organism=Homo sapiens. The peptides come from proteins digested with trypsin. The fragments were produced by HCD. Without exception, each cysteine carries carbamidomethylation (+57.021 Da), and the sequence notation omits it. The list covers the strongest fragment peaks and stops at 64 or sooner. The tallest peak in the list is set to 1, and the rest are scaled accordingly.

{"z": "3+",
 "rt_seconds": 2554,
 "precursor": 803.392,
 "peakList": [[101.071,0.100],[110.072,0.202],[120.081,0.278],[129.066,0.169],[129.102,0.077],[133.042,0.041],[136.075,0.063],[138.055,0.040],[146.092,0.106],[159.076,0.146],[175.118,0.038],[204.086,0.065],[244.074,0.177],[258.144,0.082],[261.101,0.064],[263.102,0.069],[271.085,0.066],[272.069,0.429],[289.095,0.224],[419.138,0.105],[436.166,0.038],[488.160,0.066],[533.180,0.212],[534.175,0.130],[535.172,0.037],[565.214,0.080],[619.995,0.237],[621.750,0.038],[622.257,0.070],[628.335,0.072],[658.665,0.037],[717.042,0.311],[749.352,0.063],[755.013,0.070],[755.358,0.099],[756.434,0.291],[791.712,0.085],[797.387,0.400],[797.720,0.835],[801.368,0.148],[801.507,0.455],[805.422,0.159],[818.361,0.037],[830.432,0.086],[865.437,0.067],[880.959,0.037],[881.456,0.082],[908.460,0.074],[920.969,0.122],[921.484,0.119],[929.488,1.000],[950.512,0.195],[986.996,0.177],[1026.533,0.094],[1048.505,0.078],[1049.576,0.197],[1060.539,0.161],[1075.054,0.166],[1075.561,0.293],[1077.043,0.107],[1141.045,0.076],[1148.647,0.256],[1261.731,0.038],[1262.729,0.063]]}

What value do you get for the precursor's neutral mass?
With 1.00728 as the proton mass, (m/z − 1.00728) × 3 = 2407.154 Da.

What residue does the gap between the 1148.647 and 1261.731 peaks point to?
The gap comes to 113.084. The residue that fits is leucine or isoleucine (L/I), residue mass 113.084.

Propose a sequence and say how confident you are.
1. QCFDPTCTHIVVGHPLRNEK	99%

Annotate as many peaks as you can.
929.488 [y16^2], 797.720 [precursor-NH3^3], 272.069 [b2-NH3], 797.387 [precursor-H2O^3], 756.434 [y6], 120.081 [F immonium], 1148.647 [y10], 289.095 [b2], 533.180 [b4-H2O], 110.072 [H immonium], 1049.576 [y9], 950.512 [y8], 986.996 [y17^2], 1060.539 [y18^2], 920.969 [y16-NH3^2], 419.138 [b3-NH3], 101.071 [a1], 830.432 [y14^2], 258.144 [y2-H2O], 565.214 [b9-H2O^2], 129.102 [y1-H2O], 263.102 [internal-FD], 271.085 [b2-H2O], 261.101 [a2], 133.042 [C(cam) immonium], 621.750 [b10-H2O^2], 436.166 [b3], 1261.731 [y11], 818.361 [b14-NH3^2], 880.959 [y15^2]

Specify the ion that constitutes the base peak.
At m/z 929.488: y16^2, corresponding to the last 16 residues (PTCTHIVVGHPLRNEK), charge 2+.

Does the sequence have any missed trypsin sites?
1 skipped, after R17.

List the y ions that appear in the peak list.
y6, y8, y9, y10, y11, y14, y15, y16, y17 and y18.

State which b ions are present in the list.
b2 and b3.